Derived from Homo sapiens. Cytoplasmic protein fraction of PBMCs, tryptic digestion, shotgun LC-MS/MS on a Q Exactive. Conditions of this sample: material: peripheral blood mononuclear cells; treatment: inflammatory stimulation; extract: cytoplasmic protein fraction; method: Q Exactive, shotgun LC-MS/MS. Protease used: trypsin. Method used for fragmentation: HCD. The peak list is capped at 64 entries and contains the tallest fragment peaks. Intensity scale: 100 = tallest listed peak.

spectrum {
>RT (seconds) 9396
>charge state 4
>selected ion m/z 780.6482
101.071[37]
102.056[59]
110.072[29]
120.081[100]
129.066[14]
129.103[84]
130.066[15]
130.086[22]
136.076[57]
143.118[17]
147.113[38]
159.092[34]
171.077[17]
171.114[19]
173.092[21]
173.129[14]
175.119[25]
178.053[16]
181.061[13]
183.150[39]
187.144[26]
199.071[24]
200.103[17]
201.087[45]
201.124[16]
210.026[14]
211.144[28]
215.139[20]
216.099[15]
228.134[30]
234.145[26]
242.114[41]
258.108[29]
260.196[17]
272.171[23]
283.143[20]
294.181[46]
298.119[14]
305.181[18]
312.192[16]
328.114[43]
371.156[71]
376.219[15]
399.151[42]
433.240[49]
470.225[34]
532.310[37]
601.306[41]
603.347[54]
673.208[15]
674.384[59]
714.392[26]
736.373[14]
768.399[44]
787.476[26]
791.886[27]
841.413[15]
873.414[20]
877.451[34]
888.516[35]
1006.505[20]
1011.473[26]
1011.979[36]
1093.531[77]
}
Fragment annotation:
* 147.113 = y1 +K
* 234.145 = y2 +S
* 305.181 = y3 +A
* 376.219 = y4 +A
* 433.240 = y5 +G
* 532.310 = y6 +V
* 603.347 = y7 +A
* 674.384 = y8 +A
* 888.516 = y10 +TL
* 1006.505 = y19++
* 201.087 = b2 +AE
* 791.886 = b15++
* 873.414 = b16++ +Y
* 1011.473 = b18++ +FE
* 129.103 = y1-H2O
* 130.086 = y1-NH3
* 173.092 = a2
* 200.103 = internal-GAA
* 228.134 = internal-AVG
* 294.181 = internal-PLT-H2O
* 312.192 = internal-PLT
* 101.071 = immonium Q
* 102.056 = immonium E
* 110.072 = immonium H
* 120.081 = immonium F
* 136.076 = immonium Y
* 1011.979 = b18++ isotope
ID: AEASQLGHKVSQM[+15.9949]AQYFEPLTLAAVGAASK
Match confidence: secure, 99%
Mods: oxidation on M13
Calculated monoisotopic mass: 3118.5757 Da
Protein: Talin-1 (TLN1, Q9Y490)
Order taken from the database: A1-E2, A3-S11, Q12-Q15, F17-E18, P19-L20, T21-L22